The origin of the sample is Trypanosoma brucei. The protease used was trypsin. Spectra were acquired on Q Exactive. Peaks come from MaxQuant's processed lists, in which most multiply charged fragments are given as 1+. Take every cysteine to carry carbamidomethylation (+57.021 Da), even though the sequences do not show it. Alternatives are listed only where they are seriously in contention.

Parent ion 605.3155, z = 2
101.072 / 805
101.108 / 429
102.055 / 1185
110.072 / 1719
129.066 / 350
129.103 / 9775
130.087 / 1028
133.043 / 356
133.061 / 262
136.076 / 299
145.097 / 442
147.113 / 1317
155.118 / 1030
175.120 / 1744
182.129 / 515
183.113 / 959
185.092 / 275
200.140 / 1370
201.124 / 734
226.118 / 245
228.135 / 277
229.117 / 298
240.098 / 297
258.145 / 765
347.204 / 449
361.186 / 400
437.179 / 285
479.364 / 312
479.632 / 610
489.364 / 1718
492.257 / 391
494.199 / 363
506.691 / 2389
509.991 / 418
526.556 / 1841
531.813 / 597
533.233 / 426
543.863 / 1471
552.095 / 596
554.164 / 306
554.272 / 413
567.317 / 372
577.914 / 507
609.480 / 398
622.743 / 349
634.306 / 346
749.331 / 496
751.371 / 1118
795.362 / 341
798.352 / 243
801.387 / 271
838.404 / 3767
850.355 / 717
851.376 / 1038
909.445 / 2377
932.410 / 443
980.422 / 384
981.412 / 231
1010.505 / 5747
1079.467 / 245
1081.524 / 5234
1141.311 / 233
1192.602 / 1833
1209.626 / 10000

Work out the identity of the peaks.
101.07 is immonium Q; 101.11 is a1; 102.06 is immonium E; 175.12 is y1; 182.13 is b2-H2O; 183.11 is b2-NH3; 200.14 is b2; 347.20 is y3; 751.37 is y6; 838.40 is y7; 909.45 is y8; 1010.51 is y9; 1081.52 is y10; 1209.63 is p

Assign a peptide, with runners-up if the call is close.
KATASFQETAR (prob. 99%)

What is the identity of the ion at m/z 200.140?
m/z 200.140 is b2: the first 2 residues (KA), charge 1+.

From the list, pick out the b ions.
b2.

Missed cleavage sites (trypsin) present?
Missed cleavages: 1; C-terminal to K1.